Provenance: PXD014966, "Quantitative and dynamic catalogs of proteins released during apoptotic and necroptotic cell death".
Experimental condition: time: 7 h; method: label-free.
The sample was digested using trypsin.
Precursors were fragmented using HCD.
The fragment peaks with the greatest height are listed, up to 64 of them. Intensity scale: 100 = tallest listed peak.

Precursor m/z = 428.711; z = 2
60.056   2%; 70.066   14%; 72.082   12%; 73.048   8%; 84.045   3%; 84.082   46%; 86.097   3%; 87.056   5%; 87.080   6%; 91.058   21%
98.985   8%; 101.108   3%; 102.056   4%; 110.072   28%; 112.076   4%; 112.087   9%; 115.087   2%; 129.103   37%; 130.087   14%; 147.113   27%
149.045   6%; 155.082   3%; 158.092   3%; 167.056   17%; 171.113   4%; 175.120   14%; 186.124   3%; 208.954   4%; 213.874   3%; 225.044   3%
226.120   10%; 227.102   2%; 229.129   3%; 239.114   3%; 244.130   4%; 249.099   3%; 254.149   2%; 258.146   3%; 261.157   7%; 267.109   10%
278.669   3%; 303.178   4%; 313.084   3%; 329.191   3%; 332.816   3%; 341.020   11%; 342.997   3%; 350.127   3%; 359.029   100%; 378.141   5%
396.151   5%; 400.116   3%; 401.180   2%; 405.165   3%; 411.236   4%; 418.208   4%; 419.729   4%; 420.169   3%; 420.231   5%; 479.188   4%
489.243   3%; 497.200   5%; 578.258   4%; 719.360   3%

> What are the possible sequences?
HEETVNK
Assignment confidence: 99%

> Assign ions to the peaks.
72.082 is imm. V | 84.045 is imm. E-H2O | 84.082 is imm. K-NH3 | 87.056 is imm. N | 101.108 is imm. K | 102.056 is imm. E | 110.072 is imm. H | 129.103 is y1-H2O | 130.087 is y1-NH3 | 147.113 is y1 | 239.114 is a2 | 244.130 is y2-NH3 | 261.157 is y2 | 267.109 is b2 | 378.141 is b3-H2O | 396.151 is b3 | 479.188 is b4-H2O | 497.200 is b4 | 578.258 is b5-H2O | 719.360 is y6

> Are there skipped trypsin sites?
No missed cleavages.